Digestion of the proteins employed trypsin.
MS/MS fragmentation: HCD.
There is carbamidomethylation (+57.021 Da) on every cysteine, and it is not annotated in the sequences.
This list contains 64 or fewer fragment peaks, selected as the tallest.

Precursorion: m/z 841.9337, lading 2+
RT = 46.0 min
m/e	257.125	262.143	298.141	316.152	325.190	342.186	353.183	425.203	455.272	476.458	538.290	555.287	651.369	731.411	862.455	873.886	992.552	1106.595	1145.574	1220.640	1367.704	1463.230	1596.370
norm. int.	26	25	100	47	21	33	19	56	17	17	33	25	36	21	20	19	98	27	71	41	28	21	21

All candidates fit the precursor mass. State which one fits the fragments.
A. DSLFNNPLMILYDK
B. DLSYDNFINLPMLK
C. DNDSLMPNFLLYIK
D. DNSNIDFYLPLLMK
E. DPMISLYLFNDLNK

A, DSLFNNPLMILYDK. How many b and y ions does each candidate match? 10 for A, 2 for B, 0 for C, 0 for D and 0 for E.

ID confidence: high
Explained peaks: 262.14 y2, 298.14 b3-H2O, 316.15 b3, 325.19 internal NPL, 342.19 internal PLM, 425.20 y3, 455.27 internal PLMI, 538.29 y4, 651.37 y5, 992.55 y8, 1106.60 y9, 1145.57 b10, 1220.64 y10, 1367.70 y11